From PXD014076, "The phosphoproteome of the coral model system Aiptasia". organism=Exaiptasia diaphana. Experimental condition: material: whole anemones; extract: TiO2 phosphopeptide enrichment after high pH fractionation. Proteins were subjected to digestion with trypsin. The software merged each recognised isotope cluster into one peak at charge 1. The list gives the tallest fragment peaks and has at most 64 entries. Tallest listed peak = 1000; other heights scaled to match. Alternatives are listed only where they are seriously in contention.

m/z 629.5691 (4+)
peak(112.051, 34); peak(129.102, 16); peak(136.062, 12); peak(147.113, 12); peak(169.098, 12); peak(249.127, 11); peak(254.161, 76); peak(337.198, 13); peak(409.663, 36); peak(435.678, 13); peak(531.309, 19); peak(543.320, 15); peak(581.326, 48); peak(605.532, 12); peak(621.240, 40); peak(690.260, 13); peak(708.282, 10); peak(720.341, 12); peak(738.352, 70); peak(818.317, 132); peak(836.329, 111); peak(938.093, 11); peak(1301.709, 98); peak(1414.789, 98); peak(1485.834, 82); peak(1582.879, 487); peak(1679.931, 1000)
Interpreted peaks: 129.102 is y(1)-H2O; 147.113 is y(1); 169.098 is internal PA; 254.161 is b(2); 337.198 is b(3)-H3PO4; 409.663 is b(7)-H2O(2+); 531.309 is y(5); 543.320 is y(10)(2+); 621.240 is b(5); 690.260 is b(6)-H2O; 738.352 is b(7)-H3PO4; 818.317 is b(7)-H2O; 836.329 is b(7); 1301.709 is y(12); 1414.789 is y(13); 1485.834 is y(14); 1582.879 is y(15); 1679.931 is y(16)
First choice: RPT(ph)GESQPPAISEEGLVRPSSIK
Assignment confidence: 99%
PTMs: phosphorylation on T3 | Mass error: -0.3 ppm | Intensity explained: 93% | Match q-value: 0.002 | Precursor neutral mass: 2514.247 Da | Stretches of unproven order: R1-P2, T3-E5, S6-Q7, S12-E13, E14-R18, P19-I22